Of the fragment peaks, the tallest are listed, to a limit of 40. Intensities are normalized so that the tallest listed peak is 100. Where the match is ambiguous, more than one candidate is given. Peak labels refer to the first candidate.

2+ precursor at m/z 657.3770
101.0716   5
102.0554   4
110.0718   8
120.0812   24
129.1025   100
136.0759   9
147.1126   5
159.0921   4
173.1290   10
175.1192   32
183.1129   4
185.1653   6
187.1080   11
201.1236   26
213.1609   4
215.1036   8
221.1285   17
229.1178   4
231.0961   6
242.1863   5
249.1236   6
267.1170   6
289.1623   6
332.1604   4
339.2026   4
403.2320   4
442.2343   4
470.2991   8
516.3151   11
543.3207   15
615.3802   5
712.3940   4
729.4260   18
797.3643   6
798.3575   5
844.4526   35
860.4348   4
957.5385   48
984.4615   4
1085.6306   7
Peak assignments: 175.1192 y1 +R, 403.2320 y3 +LD, 516.3151 y4 +L, 615.3802 y5 +V, 729.4260 y6 +N, 844.4526 y7 +D, 957.5385 y8 +L, 1085.6306 y9 +K, 543.3207 y9(2+), 229.1178 b2 +DL, 470.2991 b4 +KL, 712.3940 y6-NH3, 339.2026 b3-H2O, 201.1236 a2, 185.1653 internal VL-CO, 213.1609 internal VL, 242.1863 internal LK
Matches:
- DLKLDNVLLDR, probability 99%
Mods: none
Formula: C57H100N16O19
Source protein: Protein kinase C delta type (PRKCD, Q05655)
Taxon: Homo sapiens
Order taken from the database: D1-L2, L9-D10

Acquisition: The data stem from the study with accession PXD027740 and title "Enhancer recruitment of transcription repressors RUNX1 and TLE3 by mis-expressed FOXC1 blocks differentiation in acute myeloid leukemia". The sample originates from Homo sapiens. Sample details: strain: Fujioka; material: cultured cells, crosslinked nuclear lysate; clinical group: acute myeloid leukemia; treatment: FOXC1 antibody pull-down; extract: RIME immunoprecipitate. The proteins underwent trypsin digestion. Instrument = Q Exactive; fragmentation = HCD.